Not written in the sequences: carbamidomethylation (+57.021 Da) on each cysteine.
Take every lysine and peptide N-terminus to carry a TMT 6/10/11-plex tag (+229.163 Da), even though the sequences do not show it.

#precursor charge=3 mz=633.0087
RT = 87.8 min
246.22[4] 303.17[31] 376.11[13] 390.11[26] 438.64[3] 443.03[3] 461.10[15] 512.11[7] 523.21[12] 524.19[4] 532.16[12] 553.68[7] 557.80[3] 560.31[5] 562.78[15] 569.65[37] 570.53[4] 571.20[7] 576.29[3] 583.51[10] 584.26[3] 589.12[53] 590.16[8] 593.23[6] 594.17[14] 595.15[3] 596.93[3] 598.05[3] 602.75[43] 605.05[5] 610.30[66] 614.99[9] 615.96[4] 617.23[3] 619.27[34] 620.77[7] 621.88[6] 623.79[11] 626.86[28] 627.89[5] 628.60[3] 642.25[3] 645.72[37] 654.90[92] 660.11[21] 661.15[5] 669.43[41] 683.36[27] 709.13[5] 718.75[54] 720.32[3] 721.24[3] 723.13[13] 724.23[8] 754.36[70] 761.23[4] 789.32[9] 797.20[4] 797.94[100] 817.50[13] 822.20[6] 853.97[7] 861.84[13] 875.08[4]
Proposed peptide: ASAAQAFFTIAGAASGAR
Posterior probability: 99%
Modified residues: only the fixed ones
Share of listed intensity explained: 68%
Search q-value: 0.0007
Protein's organism: Mus musculus
Marked peaks: 303.17 y(3), 390.11 y(4), 461.10 y(5), 532.16 y(6), 562.78 b(9) 2+, 571.20 y(7)-H2O, 589.12 y(7), 590.16 y(7) 13C, 610.30 b(10)-H2O 2+, 619.27 b(10) 2+, 626.86 precursor-H2O 3+, 642.25 y(8)-H2O, 645.72 b(11)-H2O 2+, 654.90 b(11) 2+, 660.11 y(8), 661.15 y(8) 13C, 683.36 b(12) 2+, 718.75 b(13) 2+, 754.36 b(14) 2+, 797.94 b(15) 2+, 817.50 b(16)-H2O 2+, 861.84 b(17) 2+

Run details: The sample was obtained from Mus musculus. Protease used: trypsin. Fragmented using CID. MS2 resolution: low (0.5 m/z tolerance).